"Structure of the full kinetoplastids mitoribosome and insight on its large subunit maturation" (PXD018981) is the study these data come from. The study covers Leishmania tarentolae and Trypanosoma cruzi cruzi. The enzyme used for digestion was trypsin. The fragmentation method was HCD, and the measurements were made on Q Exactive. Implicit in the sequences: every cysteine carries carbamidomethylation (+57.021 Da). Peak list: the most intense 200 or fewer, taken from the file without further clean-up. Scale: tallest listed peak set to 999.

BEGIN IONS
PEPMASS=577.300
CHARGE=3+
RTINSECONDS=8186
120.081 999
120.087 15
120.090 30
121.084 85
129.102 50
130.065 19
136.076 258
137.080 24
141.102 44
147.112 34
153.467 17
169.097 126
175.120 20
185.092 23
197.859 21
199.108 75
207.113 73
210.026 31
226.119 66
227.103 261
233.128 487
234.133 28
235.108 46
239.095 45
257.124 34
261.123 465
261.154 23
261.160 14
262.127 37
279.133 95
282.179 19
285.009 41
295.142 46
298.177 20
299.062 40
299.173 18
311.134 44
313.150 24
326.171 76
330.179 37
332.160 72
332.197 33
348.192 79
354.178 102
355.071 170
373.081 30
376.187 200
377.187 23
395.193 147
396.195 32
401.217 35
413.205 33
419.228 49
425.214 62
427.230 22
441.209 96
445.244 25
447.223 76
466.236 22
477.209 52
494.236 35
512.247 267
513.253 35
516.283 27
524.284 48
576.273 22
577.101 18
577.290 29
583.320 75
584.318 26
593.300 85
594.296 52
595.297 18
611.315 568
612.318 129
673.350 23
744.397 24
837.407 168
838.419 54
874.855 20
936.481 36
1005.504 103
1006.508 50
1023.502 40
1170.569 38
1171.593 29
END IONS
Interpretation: SPQQAVPEVSFLAPYP, 99%
Modified residues: none; Elemental formula: C81H120N18O24; Cleavages seen: 12 of 15; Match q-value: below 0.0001; From protein: Uncharacterized protein (LtaPh_3522600, A0A640KTP1); Location: 276-291; Observed mass: 1728.878 Da
Peaks accounted for:
imm. F 120.081
imm. F M+1 121.084
imm. Y 136.076
imm. Y M+1 137.080
internal-AP-CO 141.102
internal-AP 169.097
b2 185.092
internal-PE-CO 199.108
internal-SF-CO 207.113
internal-PQ 226.119
internal-PE 227.103
internal-SF 235.108
internal-QQ 257.124
y2-H2O 261.123
internal-FL 261.160
y2-H2O M+1 262.127
y2 279.133
internal-LAP 282.179
b3-H2O 295.142
internal-QAV 299.173
b3 313.150
internal-VPE 326.171
internal-SFL-H2O 330.179
internal-APY 332.160
internal-FLA 332.197
internal-SFL 348.192
internal-PQQ 354.178
y3 376.187
y3 M+1 377.187
internal-PEVS 413.205
internal-SFLA 419.228
internal-PQQA 425.214
internal-QQAV 427.230
b4 441.209
internal-LAPY 445.244
y4 447.223
b5-H2O 494.236
b5 512.247
b5 M+1 513.253
internal-PQQAV 524.284
a6 583.320
a6 M+1 584.318
b6-H2O 593.300
b6 611.315
b6 M+1 612.318
b8 837.407
b9 936.481
b10-H2O 1005.504
b10-H2O M+1 1006.508
b10 1023.502
b11 1170.569